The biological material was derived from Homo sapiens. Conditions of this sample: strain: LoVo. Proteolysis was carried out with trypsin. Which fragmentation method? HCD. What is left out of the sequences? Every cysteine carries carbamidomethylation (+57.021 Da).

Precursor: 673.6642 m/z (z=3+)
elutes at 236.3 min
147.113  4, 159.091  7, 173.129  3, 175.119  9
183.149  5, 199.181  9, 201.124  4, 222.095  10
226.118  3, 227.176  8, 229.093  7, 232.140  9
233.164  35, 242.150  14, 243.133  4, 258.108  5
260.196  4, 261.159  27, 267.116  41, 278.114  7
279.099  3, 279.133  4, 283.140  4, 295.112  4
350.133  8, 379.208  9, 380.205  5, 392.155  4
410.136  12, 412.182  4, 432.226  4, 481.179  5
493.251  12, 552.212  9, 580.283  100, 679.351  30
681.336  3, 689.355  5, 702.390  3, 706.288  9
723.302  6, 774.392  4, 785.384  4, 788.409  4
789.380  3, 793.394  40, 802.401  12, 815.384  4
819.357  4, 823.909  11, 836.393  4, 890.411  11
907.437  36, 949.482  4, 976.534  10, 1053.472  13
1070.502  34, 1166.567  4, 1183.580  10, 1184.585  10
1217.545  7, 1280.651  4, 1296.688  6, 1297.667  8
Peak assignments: 175.119: y1, 232.140: y2, 379.208: y3, 493.251: y4, 580.283: y5, 679.351: y6, 793.394: y7, 907.437: y8, 1070.502: y9, 1183.580: y10, 295.112: b2, 410.136: b3, 481.179: b4, 552.212: b5, 836.393: b7, 949.482: b8, 890.411: y8-17, 1053.472: y9-17, 1166.567: y10-17, 706.288: b6-17, 267.116: a2, 199.181: internal LL-28, 227.176: internal LL, 229.093: internal NN, 258.108: internal DAA, 278.114: internal YN, 279.099: internal YD, 350.133: internal YDA, 392.155: internal YNN, 1184.585: y10 iso1
Best hit: MYDAAK(+43.01)LLYNNVSNFGR, fairly confident, 90%; or (+43.01)-MYDAAKLLYNNVSNFGR, doubtful, 5%
Too few site-determining ions to place the modification firmly.
Intensity explained: 66%
Cleavages seen: 14 of 16
Species: Homo sapiens
Neutral mass: 2017.971 Da
Order not fixed by the main ion series: M1-Y2, K6-L7